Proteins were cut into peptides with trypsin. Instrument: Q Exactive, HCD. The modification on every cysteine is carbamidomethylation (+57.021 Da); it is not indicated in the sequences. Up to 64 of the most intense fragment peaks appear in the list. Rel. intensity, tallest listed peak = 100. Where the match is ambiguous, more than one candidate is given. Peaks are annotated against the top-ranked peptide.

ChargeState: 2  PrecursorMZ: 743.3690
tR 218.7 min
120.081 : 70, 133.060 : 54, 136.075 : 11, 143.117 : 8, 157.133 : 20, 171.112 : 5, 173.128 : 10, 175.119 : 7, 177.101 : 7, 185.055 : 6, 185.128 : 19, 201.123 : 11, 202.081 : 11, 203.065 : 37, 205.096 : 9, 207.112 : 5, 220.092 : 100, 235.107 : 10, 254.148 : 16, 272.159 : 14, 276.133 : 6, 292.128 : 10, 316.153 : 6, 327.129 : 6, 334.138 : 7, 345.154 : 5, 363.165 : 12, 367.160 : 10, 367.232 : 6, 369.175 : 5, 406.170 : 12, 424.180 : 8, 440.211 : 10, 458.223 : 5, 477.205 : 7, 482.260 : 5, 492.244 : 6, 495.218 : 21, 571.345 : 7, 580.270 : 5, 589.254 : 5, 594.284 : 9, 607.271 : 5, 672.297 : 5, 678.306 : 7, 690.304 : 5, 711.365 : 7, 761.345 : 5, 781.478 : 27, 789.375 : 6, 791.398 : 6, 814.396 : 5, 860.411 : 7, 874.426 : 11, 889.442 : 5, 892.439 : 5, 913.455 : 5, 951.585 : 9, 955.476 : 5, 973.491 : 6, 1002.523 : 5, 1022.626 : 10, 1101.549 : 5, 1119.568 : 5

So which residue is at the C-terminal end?
Asparagine [N].

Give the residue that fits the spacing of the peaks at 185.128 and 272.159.
Gap: 87.031 | Match: serine (S) | Residue mass: 87.032

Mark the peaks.
m/z 133.060: y1 +N
m/z 220.092: y2 +S
m/z 367.160: y3 +F
m/z 424.180: y4 +G
m/z 495.218: y5 +A
m/z 594.284: y6 +V
m/z 185.128: b2 +AL
m/z 272.159: b3 +S
m/z 892.439: b9
m/z 1119.568: b12 +VAG
m/z 202.081: y2-H2O
m/z 203.065: y2-NH3
m/z 406.170: y4-H2O
m/z 477.205: y5-H2O
m/z 254.148: b3-H2O
m/z 367.232: b4-H2O
m/z 482.260: b5-H2O
m/z 711.365: b8-H2O
m/z 874.426: b9-H2O
m/z 973.491: b10-H2O
m/z 1101.549: b12-H2O
m/z 157.133: a2
m/z 143.117: int VA-CO
m/z 171.112: int VA
m/z 173.128: int LS-CO
m/z 177.101: int GF-CO
m/z 201.123: int LS
m/z 205.096: int GF
m/z 207.112: int FS-CO
m/z 235.107: int FS
m/z 276.133: int AGF
m/z 292.128: int GFS
m/z 363.165: int AGFS
m/z 120.081: imm F
m/z 136.075: imm Y

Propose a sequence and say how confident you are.
1. ALSIDAGTYVAGFSN (prob. 0.90)

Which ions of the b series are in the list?
b2, b3, b9 and b12.